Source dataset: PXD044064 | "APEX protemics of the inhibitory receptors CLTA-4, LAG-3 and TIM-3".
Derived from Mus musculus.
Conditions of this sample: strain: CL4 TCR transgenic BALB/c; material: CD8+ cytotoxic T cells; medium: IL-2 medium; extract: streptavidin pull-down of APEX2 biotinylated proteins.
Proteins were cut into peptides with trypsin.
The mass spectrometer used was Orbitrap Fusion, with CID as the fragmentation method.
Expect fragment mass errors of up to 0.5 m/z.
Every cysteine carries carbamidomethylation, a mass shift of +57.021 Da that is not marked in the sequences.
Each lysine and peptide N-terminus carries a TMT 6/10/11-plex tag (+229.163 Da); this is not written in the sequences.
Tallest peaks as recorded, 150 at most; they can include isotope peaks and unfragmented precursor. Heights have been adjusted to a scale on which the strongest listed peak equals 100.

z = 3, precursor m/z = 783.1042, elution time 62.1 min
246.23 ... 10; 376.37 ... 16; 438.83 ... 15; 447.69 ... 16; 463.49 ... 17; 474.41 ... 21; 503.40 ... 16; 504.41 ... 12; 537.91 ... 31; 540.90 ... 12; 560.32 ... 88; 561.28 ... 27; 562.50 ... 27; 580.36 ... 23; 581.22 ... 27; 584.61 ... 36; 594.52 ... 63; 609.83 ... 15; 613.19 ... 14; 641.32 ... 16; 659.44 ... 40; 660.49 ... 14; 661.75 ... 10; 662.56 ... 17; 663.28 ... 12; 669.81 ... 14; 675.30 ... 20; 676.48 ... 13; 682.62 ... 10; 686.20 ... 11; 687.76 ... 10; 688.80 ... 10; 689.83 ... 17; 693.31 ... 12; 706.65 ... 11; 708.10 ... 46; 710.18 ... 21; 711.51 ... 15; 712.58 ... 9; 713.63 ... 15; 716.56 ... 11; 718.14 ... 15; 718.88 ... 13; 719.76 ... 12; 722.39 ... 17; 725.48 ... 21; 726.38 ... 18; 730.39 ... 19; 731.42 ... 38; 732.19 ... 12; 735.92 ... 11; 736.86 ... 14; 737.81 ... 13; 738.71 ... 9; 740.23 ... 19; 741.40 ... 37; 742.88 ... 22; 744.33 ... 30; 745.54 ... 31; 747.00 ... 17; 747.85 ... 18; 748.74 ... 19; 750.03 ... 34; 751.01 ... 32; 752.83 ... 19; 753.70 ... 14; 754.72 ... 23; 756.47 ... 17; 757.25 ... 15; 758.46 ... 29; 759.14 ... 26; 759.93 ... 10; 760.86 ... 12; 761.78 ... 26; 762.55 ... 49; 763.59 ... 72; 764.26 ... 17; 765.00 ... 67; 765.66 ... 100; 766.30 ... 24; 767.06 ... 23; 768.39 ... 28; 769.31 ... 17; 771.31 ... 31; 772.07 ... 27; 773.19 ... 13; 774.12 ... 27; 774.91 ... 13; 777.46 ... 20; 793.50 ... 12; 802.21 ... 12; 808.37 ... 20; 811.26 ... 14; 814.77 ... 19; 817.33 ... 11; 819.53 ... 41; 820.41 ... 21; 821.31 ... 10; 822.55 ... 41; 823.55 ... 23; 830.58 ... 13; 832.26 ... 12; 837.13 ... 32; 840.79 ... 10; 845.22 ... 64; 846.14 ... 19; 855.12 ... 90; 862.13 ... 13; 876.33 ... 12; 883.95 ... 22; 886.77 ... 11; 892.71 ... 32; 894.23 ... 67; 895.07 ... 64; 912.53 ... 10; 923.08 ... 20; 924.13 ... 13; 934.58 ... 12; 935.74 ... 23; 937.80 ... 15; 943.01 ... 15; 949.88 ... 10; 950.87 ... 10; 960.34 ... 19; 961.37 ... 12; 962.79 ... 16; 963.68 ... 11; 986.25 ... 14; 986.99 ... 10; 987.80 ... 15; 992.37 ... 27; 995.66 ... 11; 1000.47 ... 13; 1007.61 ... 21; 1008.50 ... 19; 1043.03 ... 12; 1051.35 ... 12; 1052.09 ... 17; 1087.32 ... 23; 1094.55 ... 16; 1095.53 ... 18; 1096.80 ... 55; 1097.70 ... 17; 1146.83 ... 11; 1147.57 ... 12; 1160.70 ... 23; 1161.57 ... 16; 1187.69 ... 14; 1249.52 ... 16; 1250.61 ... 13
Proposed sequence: EDKENIPEDGSLVSK, firm, 99%
Formula: C93[13C]12H174N21[15N]3O35
Bonds covered: 10 of 14
From protein: Serine/threonine-protein kinase 17B (Stk17b, Q8BG48)
Protein positions: 338-352
Order not shown by the fragments: E1-D2, E4-N5, P7-E8, L12-V13
Fragment annotation: 765.00 (b9++) | 594.52 (b6++) | 762.55 (y5) | 819.53 (y6) | 837.13 (b11++) | 537.91 (b5++) | 759.14 (y12++) | 1160.70 (y9) | 820.41 (y6 13C) | 376.37 (y1) | 1161.57 (y9 13C) | 937.80 (y13++) | 943.01 (b13++) | 1187.69 (b6) | 793.50 (b10++) | 934.58 (y7)